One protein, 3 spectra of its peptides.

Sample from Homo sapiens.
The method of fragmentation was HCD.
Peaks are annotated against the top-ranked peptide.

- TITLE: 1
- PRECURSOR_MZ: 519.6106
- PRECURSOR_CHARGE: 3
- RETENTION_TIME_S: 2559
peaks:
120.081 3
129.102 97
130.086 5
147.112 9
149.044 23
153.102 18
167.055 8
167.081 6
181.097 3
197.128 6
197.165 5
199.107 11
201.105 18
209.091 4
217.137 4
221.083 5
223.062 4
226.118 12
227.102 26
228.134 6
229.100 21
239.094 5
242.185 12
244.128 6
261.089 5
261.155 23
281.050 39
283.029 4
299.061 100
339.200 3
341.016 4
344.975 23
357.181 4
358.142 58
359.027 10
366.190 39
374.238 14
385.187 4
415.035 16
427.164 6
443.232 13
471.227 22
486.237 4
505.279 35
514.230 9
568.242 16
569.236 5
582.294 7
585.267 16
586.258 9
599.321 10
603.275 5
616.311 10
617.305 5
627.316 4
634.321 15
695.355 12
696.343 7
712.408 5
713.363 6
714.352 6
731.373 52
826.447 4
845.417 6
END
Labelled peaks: 147.112 [y1], 261.155 [y2], 374.238 [y3], 505.279 [y4], 634.321 [y5], 731.373 [y6], 366.190 [y6^2], 845.417 [y7], 242.185 [b2], 599.321 [b5], 712.408 [b6], 826.447 [b7], 129.102 [y1-18], 130.086 [y1-17], 244.128 [y2-17], 616.311 [y5-18], 713.363 [y6-18], 714.352 [y6-17], 357.181 [y6-18^2], 582.294 [b5-17], 358.142 [internal PME], 471.227 [internal PMEI], 486.237 [internal KPME], 585.267 [internal PMEIN]
Candidate: LKPMEINPEMLNK (near certain)

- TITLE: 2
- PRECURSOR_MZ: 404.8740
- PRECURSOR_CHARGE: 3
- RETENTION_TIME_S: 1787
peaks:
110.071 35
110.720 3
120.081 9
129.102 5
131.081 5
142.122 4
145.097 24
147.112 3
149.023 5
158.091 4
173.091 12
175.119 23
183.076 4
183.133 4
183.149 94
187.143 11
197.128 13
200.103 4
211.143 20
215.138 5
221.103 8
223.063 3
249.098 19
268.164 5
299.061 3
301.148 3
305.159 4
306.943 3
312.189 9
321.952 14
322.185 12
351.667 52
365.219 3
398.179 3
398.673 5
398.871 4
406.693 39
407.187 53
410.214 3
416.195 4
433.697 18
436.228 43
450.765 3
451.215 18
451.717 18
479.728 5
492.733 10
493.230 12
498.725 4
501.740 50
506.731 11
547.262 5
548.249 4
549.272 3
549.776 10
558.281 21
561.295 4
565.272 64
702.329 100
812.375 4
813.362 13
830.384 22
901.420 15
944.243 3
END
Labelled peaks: 175.119 [y1], 322.185 [y2], 436.228 [y3], 565.272 [y4], 702.329 [y5], 351.667 [y5^2], 830.384 [y6], 901.420 [y7], 451.215 [y7^2], 301.148 [y7^3], 501.740 [y8^2], 558.281 [y9^2], 211.143 [b2], 312.189 [b3], 158.091 [y1-17], 305.159 [y2-17], 547.262 [y4-18], 548.249 [y4-17], 812.375 [y6-18], 813.362 [y6-17], 406.693 [y6-18^2], 407.187 [y6-17^2], 492.733 [y8-18^2], 493.230 [y8-17^2], 549.272 [y9-18^2], 365.219 [b4-18], 183.149 [a2], 398.871 [precursor-18^3], 145.097 [internal TA-28], 173.091 [internal TA], 187.143 [internal LT-28], 197.128 [internal LT-18], 200.103 [internal AQ], 215.138 [internal LT], 110.071 [imm H], 120.081 [imm F], 451.717 [y7^2 13C]
Candidate: PLTAQHENFR (near certain)

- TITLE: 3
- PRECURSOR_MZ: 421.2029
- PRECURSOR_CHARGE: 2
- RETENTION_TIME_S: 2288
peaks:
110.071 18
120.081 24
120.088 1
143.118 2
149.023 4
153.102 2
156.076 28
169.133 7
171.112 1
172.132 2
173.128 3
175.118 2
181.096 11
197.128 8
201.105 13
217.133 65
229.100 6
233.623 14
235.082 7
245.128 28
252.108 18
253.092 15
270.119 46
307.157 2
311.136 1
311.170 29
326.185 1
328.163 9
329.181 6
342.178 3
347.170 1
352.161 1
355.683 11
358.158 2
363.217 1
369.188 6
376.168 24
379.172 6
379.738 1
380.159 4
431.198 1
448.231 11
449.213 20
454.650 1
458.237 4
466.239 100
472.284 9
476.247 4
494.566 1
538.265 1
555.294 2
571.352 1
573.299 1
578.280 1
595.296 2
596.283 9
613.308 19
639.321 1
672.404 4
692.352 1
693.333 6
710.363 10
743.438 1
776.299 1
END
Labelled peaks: 156.076 [y1], 270.119 [y2], 369.188 [y3], 466.239 [y4], 233.623 [y4^2], 613.308 [y5], 307.157 [y5^2], 710.363 [y6], 355.683 [y6^2], 229.100 [b2], 376.168 [b3], 252.108 [y2-18], 253.092 [y2-17], 352.161 [y3-17], 448.231 [y4-18], 449.213 [y4-17], 596.283 [y5-17], 693.333 [y6-17], 347.170 [y6-17^2], 358.158 [b3-18], 201.105 [a2], 169.133 [internal PV-28], 197.128 [internal PV], 217.133 [internal PF-28], 245.128 [internal PF], 311.170 [internal PVN], 342.178 [internal PFP], 458.237 [internal FPVN], 555.294 [internal PFPVN], 110.071 [imm H], 120.081 [imm F]
Candidate: MPFPVNH (near certain)

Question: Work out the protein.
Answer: Ubiquitin carboxyl-terminal hydrolase isozyme L1 (UCHL1, P09936).

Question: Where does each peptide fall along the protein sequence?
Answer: LKPMEINPEMLNK (3-15), PLTAQHENFR (54-63), MPFPVNH (179-185).

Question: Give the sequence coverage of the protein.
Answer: 30 of 223 residues; coverage 13%.